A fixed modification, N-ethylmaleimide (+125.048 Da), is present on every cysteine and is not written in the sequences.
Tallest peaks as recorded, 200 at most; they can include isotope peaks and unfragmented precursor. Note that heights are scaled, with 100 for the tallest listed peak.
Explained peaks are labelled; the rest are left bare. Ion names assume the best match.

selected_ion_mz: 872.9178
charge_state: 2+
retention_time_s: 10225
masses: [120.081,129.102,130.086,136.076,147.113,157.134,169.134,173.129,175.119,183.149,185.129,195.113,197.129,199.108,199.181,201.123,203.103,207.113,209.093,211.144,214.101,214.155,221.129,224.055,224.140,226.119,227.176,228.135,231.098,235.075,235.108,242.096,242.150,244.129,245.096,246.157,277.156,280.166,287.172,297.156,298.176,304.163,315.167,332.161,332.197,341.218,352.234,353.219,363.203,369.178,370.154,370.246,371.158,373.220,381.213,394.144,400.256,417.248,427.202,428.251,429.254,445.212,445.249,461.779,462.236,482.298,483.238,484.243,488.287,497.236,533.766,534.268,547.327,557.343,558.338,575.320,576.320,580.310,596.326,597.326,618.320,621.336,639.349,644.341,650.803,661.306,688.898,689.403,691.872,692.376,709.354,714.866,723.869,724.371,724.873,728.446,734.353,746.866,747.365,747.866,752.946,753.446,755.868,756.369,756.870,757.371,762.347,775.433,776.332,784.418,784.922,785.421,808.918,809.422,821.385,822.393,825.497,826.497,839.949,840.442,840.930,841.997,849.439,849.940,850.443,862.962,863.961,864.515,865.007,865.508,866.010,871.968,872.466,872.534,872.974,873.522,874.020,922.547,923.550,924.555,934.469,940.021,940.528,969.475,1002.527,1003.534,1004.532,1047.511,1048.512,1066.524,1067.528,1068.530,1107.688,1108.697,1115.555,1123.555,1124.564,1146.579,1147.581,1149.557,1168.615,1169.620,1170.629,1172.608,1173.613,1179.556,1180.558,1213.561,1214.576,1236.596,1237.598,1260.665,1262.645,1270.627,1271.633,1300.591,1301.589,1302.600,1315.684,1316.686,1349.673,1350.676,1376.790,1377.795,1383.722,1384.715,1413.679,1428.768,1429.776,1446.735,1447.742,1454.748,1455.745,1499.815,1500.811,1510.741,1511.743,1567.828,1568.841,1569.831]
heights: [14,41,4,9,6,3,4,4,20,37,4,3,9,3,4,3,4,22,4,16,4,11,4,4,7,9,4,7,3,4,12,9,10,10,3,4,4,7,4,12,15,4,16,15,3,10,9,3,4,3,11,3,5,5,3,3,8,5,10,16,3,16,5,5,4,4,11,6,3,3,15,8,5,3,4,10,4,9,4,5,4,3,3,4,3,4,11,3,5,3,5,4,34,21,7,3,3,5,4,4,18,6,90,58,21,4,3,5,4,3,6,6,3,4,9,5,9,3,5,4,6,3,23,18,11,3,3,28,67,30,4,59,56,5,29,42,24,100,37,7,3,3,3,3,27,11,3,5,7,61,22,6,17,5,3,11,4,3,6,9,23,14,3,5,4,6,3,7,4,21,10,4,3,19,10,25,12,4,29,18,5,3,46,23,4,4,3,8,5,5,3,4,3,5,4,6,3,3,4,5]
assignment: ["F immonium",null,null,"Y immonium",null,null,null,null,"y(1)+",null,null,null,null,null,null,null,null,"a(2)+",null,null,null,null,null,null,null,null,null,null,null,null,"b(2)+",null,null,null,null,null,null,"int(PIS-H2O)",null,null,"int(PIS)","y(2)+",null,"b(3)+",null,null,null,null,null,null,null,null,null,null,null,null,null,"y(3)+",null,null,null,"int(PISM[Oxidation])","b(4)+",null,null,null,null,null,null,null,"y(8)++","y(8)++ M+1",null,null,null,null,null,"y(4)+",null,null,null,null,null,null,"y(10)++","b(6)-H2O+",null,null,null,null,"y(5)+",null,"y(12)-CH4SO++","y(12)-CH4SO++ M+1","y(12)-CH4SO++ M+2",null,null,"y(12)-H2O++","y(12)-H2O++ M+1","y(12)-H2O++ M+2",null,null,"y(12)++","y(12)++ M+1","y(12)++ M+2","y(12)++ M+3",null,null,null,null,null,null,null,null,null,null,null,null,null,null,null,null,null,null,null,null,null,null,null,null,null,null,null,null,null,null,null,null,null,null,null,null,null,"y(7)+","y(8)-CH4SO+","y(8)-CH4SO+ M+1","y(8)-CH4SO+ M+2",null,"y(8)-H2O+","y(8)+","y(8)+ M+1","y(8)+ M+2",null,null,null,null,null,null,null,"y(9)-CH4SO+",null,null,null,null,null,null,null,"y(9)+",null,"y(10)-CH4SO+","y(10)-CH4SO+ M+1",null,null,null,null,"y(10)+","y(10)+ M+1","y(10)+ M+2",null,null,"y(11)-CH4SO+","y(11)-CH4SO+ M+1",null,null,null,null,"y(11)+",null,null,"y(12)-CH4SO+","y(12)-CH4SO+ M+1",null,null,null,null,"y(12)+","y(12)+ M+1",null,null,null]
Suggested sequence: SFPISM[Oxidation]PM[Oxidation]IEYLER
Estimated probability: 0.99
Modifications: oxidation on M6 and oxidation on M8; Formula: C78H121N17O24S2; Monoisotopic mass: 1743.8212 Da; Mass error: -0.1 ppm; Explained intensity: 32%; Bond coverage: 11 of 13

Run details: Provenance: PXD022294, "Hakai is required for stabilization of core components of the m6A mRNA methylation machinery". Organism(s): Drosophila melanogaster. Experimental condition: strain: S2R+; material: cells; genotype: control knockdown (lacZ dsRNA). Digestion: trypsin. These are HCD spectra acquired on Q Exactive Plus.